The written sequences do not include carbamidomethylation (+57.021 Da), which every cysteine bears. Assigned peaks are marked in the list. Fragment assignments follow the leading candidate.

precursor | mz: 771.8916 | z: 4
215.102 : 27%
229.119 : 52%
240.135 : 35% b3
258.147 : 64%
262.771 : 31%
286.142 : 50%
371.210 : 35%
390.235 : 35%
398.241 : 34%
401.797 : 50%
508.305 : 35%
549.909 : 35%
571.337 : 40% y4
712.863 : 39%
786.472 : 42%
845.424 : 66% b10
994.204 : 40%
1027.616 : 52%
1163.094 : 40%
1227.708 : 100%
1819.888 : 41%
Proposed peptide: APALGGSFSGLEPM[Oxidation]GLLWAMEPERPLWR (confidence 35%) / APALGGSFSGLEPMGLLWAM[Oxidation]EPERPLWR (confidence 25%)
The doubt is over which residue is modified.

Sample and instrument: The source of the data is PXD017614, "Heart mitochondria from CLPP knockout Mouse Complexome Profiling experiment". Sample origin: Mus musculus. The sample: material: heart mitochondria; extract: digitonin, BN-PAGE gel slices. The digesting enzyme was trypsin. The instrument in this experiment was Q Exactive. Note that fragments of known charge are reported as if singly charged.